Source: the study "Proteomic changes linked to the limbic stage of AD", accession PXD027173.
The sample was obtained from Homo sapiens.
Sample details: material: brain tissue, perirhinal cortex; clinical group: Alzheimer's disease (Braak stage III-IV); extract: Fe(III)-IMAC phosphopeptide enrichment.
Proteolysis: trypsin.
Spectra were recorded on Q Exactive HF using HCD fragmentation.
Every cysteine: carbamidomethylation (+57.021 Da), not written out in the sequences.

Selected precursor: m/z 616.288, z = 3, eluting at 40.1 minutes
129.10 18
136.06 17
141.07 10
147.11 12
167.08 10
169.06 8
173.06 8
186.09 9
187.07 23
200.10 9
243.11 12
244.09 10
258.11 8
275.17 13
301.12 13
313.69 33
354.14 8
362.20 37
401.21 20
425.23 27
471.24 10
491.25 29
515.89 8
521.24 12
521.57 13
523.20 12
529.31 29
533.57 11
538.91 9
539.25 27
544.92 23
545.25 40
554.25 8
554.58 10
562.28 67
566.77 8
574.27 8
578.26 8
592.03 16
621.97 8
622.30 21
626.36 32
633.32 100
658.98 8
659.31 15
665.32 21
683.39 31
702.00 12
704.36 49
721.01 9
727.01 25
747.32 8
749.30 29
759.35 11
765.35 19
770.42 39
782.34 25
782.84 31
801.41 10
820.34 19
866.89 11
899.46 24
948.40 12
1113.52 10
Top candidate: RNT(ph)APEAQESGPPSGLR
Certainty: 0.99
Mods: phosphorylation on T3
Formula: C72H120N25O30P
Theoretical neutral mass: 1845.8371 Da
Bond coverage: 8 of 16
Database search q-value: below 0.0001
Protein: Ankyrin repeat domain-containing protein 34A (ANKRD34A, Q69YU3)
Observed mass: 1845.842 Da
Stretches of unproven order: R1-A4, P5-E6, P13-R17
Peak identities: {"770.42": "y8", "313.69": "y6++", "626.36": "y6", "683.39": "y7", "529.31": "y5", "749.30": "b6", "425.23": "b4-H3PO4", "899.46": "y9", "820.34": "b7", "659.31": "b13-H3PO4++", "948.40": "b8", "523.20": "b4"}